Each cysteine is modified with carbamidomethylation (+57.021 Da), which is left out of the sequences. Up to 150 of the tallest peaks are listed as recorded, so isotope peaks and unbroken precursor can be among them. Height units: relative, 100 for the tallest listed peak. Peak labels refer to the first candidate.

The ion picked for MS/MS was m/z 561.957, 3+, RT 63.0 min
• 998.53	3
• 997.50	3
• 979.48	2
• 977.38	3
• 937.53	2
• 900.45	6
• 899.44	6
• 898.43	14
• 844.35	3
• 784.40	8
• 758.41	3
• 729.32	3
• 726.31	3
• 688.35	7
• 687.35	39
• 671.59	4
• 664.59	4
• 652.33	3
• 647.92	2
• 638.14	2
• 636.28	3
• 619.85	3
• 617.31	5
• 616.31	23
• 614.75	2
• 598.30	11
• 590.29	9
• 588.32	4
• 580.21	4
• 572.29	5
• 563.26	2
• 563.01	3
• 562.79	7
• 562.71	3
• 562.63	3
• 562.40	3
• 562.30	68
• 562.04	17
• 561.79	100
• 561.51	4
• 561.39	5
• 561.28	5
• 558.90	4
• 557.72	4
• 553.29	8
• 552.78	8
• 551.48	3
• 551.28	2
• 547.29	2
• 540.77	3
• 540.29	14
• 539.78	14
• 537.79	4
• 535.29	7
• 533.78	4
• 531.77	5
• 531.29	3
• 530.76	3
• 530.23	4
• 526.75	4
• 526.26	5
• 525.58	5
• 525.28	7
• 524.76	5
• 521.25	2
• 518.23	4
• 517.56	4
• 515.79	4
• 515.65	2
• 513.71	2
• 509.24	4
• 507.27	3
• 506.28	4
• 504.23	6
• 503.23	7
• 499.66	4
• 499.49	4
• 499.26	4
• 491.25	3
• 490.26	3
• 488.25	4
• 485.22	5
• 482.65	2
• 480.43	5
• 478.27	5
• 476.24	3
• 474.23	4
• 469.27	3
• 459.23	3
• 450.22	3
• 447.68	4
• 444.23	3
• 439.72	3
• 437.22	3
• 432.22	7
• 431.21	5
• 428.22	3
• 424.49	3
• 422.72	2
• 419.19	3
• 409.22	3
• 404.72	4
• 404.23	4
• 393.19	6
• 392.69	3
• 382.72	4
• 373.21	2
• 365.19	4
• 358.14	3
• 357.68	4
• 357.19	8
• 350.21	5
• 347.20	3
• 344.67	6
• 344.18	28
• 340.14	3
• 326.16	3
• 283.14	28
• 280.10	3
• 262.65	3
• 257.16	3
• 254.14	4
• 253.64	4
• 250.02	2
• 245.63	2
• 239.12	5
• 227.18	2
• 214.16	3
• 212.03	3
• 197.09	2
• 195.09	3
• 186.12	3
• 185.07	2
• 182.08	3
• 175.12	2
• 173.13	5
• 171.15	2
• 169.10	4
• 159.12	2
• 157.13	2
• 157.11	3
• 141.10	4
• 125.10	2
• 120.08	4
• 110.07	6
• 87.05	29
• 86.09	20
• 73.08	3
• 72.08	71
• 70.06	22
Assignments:
y(1): 182.08
y(3): 432.22
y(5): 590.29
y(6): 687.35
y(6)²⁺: 344.18
b(2): 239.12
b(4): 503.23
b(5): 616.31
b(6)²⁺: 357.19
b(7): 784.40
b(8): 898.43
b(9): 997.50
b(9)²⁺: 499.26
y(5)-H2O: 572.29
y(10)-NH3²⁺: 526.26
b(4)-H2O: 485.22
b(5)-H2O: 598.30
b(9)-H2O²⁺: 490.26
a(5): 588.32
internal-PA: 169.10
internal-PAN: 283.14
internal-PGTH: 393.19
internal-GTHL: 409.22
imm P: 70.06
imm V: 72.08
imm L/I: 86.09
imm N: 87.05
imm H: 110.07
imm V+i: 73.08
b(5)+i: 617.31
y(6)+i: 688.35
b(8)+i: 899.44
b(8)+2i: 900.45
Peptide: HTYTIPANVPGTHLY - 99%
Monoisotopic mass: 1682.8417 Da | Share of listed intensity explained: 40% | Cleavages seen: 10 of 14 | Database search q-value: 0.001 | Specificity: one end was not made by the enzyme | Stretches of unproven order: H1-T2, Y3-T4, G11-T12, H13-L14

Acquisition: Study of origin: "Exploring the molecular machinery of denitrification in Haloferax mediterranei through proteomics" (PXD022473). Species of origin: Haloferax mediterranei ATCC 33500. Sample details: strain: R-4 (ATCC 33500); material: membrane fraction (detergent micelles); genotype: wild type; treatment: anaerobic with 50 mM nitrate (denitrifying); time: 6 days anaerobic incubation; medium: 20% salt water with 0.5% yeast extract; extract: Triton X-100 solubilised membrane proteins; method: reversed-phase peptide LC, positive ESI QTOF, Auto MS/MS. Proteins were subjected to digestion with trypsin. Acquired with CID fragmentation.